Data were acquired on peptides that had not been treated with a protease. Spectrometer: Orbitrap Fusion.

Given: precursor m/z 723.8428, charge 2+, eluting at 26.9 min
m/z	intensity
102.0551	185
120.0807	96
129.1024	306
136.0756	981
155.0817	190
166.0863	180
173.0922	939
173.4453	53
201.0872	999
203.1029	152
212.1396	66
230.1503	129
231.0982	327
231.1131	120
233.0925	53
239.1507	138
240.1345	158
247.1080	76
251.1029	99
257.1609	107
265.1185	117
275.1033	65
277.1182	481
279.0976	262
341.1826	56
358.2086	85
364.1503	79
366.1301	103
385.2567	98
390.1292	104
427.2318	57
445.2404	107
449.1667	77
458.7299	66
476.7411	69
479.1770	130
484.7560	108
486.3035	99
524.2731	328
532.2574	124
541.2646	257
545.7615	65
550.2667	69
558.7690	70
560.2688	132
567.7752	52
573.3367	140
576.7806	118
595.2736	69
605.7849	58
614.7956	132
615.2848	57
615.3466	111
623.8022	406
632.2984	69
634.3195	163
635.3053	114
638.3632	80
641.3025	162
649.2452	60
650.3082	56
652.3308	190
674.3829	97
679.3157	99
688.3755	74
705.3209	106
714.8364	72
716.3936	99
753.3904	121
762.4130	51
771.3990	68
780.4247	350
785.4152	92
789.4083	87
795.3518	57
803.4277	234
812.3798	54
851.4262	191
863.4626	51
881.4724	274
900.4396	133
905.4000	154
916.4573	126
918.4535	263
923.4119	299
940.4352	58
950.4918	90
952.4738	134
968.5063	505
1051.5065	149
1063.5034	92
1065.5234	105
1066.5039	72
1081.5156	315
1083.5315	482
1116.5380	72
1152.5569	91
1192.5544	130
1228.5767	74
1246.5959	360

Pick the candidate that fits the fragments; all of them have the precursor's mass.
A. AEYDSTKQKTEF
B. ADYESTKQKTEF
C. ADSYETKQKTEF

Pick A, AEYDSTKQKTEF.

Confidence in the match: 0.99
Assigned peaks:
y1+ 166.0863
y4+ 524.2731
y5+ 652.3308
y6+ 780.4247
y7+ 881.4724
y8+ 968.5063
y8++ 484.7560
y9+ 1083.5315
y10+ 1246.5959
y10++ 623.8022
b2+ 201.0872
b3+ 364.1503
b4+ 479.1770
b7+ 795.3518
b8+ 923.4119
b9+ 1051.5065
b10+ 1152.5569
b10++ 576.7806
b11++ 641.3025
y2-H2O+ 277.1182
y5-H2O+ 634.3195
y5-NH3+ 635.3053
y6-H2O+ 762.4130
y7-H2O+ 863.4626
y8-H2O+ 950.4918
y9-H2O+ 1065.5234
y9-NH3+ 1066.5039
y10-H2O+ 1228.5767
y10-H2O++ 614.7956
y10-NH3++ 615.2848
y11-H2O++ 679.3157
b6-H2O+ 649.2452
b8-H2O+ 905.4000
b10-H2O++ 567.7752
b11-H2O++ 632.2984
a2+ 173.0922
p-H2O++ 714.8364
int TE-CO 203.1029
int TK-H2O 212.1396
int TK 230.1503
int TE 231.0982
int YD-CO 251.1029
int KQ 257.1609
int YD 279.0976
int TKQ 358.2086
int YDS 366.1301
int KQK 385.2567
int STKQ 445.2404
int TKQK 486.3035
imm. E 102.0551
imm. F 120.0807
imm. Y 136.0756